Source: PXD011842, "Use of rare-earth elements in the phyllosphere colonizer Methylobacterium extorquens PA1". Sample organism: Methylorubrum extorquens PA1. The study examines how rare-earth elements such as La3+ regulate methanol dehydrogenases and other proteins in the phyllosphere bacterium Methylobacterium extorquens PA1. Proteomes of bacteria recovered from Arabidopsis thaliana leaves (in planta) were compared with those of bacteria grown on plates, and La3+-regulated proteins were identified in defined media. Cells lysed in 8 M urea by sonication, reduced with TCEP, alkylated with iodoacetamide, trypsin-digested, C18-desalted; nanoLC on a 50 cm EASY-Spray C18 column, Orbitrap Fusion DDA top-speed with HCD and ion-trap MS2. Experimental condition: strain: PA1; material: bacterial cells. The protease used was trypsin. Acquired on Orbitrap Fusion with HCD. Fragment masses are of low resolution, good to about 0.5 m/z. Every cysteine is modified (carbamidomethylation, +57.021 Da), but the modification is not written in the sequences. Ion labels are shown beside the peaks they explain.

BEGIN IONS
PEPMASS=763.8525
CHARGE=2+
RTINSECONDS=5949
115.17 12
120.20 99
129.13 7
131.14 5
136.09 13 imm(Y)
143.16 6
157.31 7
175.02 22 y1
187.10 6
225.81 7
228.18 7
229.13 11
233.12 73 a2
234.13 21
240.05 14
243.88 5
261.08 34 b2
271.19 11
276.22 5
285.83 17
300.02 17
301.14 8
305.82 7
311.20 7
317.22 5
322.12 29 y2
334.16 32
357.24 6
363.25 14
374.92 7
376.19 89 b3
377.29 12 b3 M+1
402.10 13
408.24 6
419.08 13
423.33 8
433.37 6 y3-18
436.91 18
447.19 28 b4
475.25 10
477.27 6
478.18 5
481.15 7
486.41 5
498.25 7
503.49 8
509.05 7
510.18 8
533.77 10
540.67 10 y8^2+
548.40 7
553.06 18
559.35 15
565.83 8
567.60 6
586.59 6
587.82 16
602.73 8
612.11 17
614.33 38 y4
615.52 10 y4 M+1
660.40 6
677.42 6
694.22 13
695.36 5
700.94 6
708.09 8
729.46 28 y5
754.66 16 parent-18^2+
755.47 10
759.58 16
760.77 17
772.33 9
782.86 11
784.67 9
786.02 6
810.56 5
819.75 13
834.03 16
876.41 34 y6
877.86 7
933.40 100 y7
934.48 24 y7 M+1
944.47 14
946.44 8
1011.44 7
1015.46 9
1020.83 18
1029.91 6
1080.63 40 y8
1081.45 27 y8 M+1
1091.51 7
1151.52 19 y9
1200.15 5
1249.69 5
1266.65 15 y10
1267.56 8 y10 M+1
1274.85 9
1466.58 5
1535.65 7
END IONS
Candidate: FLDAFGFDYEFR
Reliability: very high
Molecular formula: C75H95N15O20
Monoisotopic mass: 1525.6878 Da
Protein match: Lysine--tRNA ligase (lysS, A0A2N9AQG4)
Location: 153-164